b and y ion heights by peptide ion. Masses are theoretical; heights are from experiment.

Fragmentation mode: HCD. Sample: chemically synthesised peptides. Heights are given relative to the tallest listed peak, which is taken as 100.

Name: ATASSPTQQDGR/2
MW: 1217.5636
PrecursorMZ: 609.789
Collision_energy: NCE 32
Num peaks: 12
173.092 15 b2
175.119 5 y1
232.140 20 y2
401.196 49 y7^2
444.712 15 y8^2
475.226 5 y4
603.284 5 y5
704.332 7 y6
801.385 100 y7
888.417 44 y8
975.449 48 y9
1046.486 18 y10

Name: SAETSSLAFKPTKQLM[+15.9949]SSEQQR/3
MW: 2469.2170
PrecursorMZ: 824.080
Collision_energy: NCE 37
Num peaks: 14
159.076 100 b2
175.119 35 y1
288.119 37 b3
389.167 23 b4
431.236 21 y3
647.311 27 y5
724.862 15 y12^2
734.343 52 y6
881.378 26 y7
994.462 21 y8
1041.536 20 y18^2
1122.521 25 y9
1250.616 12 y10
1448.716 29 y12

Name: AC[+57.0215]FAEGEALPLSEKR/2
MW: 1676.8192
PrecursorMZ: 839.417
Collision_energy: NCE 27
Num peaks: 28
175.119 13 y1
232.075 35 b2
303.214 10 y2
379.143 33 b3
432.257 4 y3
450.181 14 b4
519.289 10 y4
550.309 1 y10^2
579.223 10 b5
614.830 4 y11^2
632.373 3 y5
636.245 4 b6
650.349 5 y12^2
723.883 20 y13^2
729.425 100 y6
765.287 7 b7
803.898 6 y14^2
836.324 17 b8
842.509 29 y7
913.547 33 y8
949.408 11 b9
1042.589 14 y9
1099.611 57 y10
1159.545 1 b11
1228.653 31 y11
1299.690 22 y12
1375.620 1 b13
1446.759 13 y13

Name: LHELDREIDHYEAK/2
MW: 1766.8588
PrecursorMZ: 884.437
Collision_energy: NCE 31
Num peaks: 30
147.113 5 y1
218.150 16 y2
251.150 26 b2
347.193 15 y3
380.193 13 b3
493.277 3 b4
510.256 22 y4
561.283 7 b9^2
608.304 8 b5
629.812 50 b10^2
647.315 43 y5
694.844 3 y11^2
711.344 26 b11^2
759.365 9 y12^2
764.405 3 b6
775.865 100 b12^2
811.384 52 b13^2
827.895 14 y13^2
875.426 53 y7
893.448 6 b7
1004.468 3 y8
1006.532 11 b8
1121.559 82 b9
1160.569 8 y9
1258.617 24 b10
1275.596 3 y10
1388.680 5 y11
1421.681 14 b11
1517.723 10 y12
1550.723 4 b12

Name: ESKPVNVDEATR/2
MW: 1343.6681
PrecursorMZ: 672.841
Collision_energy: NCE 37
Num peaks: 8
175.119 16 y1
347.204 6 y3
476.246 19 y4
591.273 8 y5
690.342 8 y6
804.385 30 y7
903.453 16 y8
1000.506 100 y9

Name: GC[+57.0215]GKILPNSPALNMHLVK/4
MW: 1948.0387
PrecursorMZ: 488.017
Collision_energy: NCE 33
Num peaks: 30
147.113 55 y1
218.059 32 b2
246.181 27 y2
275.081 4 b3
341.532 38 y9^3
359.265 26 y3
363.702 18 b7^2
371.207 4 y6^2
403.176 22 b4
427.749 16 y7^2
440.908 8 y12^3
463.268 12 y8^2
464.239 3 b9^2
496.324 31 y4
511.794 87 y9^2
516.260 85 b5
555.310 17 y10^2
612.332 5 y11^2
627.365 25 y5
629.344 100 b6
631.346 5 y17^3
660.858 16 y12^2
726.397 5 b7
741.408 63 y6
840.440 18 b8
854.492 54 y7
925.529 48 y8
1022.582 32 y9
1109.614 11 y10
1223.656 4 y11

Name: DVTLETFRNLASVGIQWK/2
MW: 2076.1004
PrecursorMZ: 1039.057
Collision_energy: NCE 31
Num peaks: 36
147.113 21 y1
215.103 11 b2
316.150 22 b3
333.192 100 y2
429.234 7 b4
461.251 45 y3
558.277 3 b5
574.335 10 y4
595.314 6 b10^2
630.833 10 b11^2
631.356 77 y5
674.349 7 b12^2
709.899 2 y12^2
730.425 19 y6
752.394 13 b14^2
760.423 7 y13^2
808.936 2 b15^2
817.457 26 y7
881.486 3 y15^2
888.494 17 y8
932.010 8 y16^2
962.494 8 b8
966.005 4 b17^2
981.544 13 y17^2
1001.578 3 y9
1076.537 7 b9
1115.621 4 y10
1189.621 17 b10
1260.658 30 b11
1271.722 2 y11
1347.690 14 b12
1418.790 13 y12
1446.759 29 b13
1503.780 20 b14
1616.864 17 b15
1744.923 12 b16

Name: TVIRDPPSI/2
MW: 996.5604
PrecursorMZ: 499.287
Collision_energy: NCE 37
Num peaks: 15
132.102 31 y1
201.123 39 b2
219.134 7 y2
293.171 11 b5^2
316.187 16 y3
341.698 7 b6^2
413.239 26 y4
470.309 17 b4
585.336 100 b5
682.388 51 b6
684.367 26 y6
779.441 16 b7
797.452 91 y7
866.473 22 b8
896.520 4 y8

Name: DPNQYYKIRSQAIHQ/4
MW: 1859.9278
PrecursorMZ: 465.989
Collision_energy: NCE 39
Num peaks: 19
147.076 100 y1
213.087 8 b2
284.135 79 y2
327.130 6 b3
397.219 8 y3
415.235 7 y10^3
420.228 13 y7^2
455.188 7 b4
468.257 22 y4
469.589 3 y11^3
476.770 40 y8^2
540.817 29 y9^2
596.315 3 y5
622.349 18 y10^2
683.347 4 y6
703.881 10 y11^2
839.448 5 y7
952.532 3 y8
1080.627 3 y9

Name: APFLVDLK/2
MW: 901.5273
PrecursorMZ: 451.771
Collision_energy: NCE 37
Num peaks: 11
147.113 67 y1
169.097 46 b2
260.197 100 y2
316.166 17 b3
375.224 73 y3
416.252 33 y7^2
429.250 6 b4
474.292 55 y4
587.376 75 y5
734.445 82 y6
831.497 7 y7

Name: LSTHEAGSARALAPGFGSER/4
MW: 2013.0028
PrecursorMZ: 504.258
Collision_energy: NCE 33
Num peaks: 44
175.119 16 y1
196.100 3 y3^2
201.123 3 b2
224.611 2 y4^2
298.145 9 y5^2
304.162 7 y2
361.184 1 b11^3
375.182 25 y7^2
391.194 19 y3
398.879 2 b12^3
410.701 1 y8^2
422.558 2 b13^3
439.230 6 b4
440.234 3 y13^3
448.215 100 y4
502.762 2 y10^2
505.754 5 b10^2
541.273 22 b11^2
568.273 11 b5
571.620 30 y17^3
580.812 2 y11^2
595.283 26 y5
597.815 38 b12^2
605.303 7 y18^3
613.971 1 b19^3
616.331 3 y12^2
633.333 91 b13^2
634.314 36 y19^3
639.310 6 b6
652.305 47 y6
659.847 4 y13^2
681.860 2 b14^2
688.357 15 y14^2
710.371 46 b15^2
723.876 23 y15^2
749.358 12 y7
783.905 1 b16^2
788.397 26 y16^2
820.395 2 y8
856.927 5 y17^2
1004.516 1 y10
1081.538 1 b11
1194.623 1 b12
1265.660 1 b13

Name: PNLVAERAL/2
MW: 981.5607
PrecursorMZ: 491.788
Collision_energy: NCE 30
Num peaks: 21
132.102 1 y1
203.139 1 y2
212.103 86 b2
280.164 7 y5^2
325.187 46 b3
329.698 1 y6^2
359.240 6 y3
386.240 1 y7^2
390.722 3 b7^2
424.255 7 b4
426.240 4 b8^2
443.261 1 y8^2
488.283 14 y4
495.293 1 b5
559.320 100 y5
624.335 1 b6
658.388 72 y6
771.472 54 y7
780.436 1 b7
851.473 2 b8
885.515 41 y8

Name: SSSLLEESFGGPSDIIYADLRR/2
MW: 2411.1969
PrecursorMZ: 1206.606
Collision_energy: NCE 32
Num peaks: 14
175.119 45 y1
262.103 13 b3
375.187 19 b4
444.304 100 y3
488.271 12 b5
688.370 17 y12^2
790.415 18 y14^2
793.432 10 y6
833.931 58 y15^2
898.452 54 y16^2
1019.600 50 y8
1094.500 18 b11
1119.574 20 y20^2
1432.754 12 y13